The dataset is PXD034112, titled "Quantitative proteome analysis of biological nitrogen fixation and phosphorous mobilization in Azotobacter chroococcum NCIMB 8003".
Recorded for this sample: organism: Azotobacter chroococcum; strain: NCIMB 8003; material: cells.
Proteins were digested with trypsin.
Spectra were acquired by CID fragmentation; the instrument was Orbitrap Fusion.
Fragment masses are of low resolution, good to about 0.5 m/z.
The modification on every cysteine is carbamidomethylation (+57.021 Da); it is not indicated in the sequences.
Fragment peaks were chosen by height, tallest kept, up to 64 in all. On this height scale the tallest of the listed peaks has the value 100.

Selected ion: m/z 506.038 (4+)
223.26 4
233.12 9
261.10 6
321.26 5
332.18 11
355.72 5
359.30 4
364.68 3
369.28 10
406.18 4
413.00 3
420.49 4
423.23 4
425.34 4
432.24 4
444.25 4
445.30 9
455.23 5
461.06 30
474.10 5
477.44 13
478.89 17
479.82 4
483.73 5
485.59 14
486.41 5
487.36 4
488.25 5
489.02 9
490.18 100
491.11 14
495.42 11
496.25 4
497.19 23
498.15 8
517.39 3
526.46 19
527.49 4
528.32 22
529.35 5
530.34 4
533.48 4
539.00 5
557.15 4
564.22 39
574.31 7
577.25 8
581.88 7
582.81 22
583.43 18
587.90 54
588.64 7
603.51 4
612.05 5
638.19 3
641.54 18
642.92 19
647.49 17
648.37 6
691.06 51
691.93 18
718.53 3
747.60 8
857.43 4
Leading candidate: M(ox)IAPVLSEIAKDYEGKLK
Reliability: confident
Mods: oxidation on M1 | Molecular formula: C91H153N21O28S | Monoisotopic mass: 2020.0915 Da | Explained intensity: 49% | Cleavages seen: 9 of 17 | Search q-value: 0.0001
Labelled peaks:
| m/z | ion |
|---|---|
| 445.30 | y4 |
| 369.28 | y6^2+ |
| 526.46 | y9^2+ |
| 582.81 | y10^2+ |
| 647.49 | y11^2+ |
| 691.06 | y12^2+ |
| 461.06 | y12^3+ |
| 747.60 | y13^2+ |
| 564.22 | y15^3+ |
| 587.90 | y16^3+ |
| 261.10 | b2 |
| 332.18 | b3 |
| 528.32 | b5 |
| 641.54 | b6 |
| 857.43 | b8 |
| 485.59 | b9^2+ |
| 642.92 | b12^2+ |
| 233.12 | a2 |
| 529.35 | b5 isotope |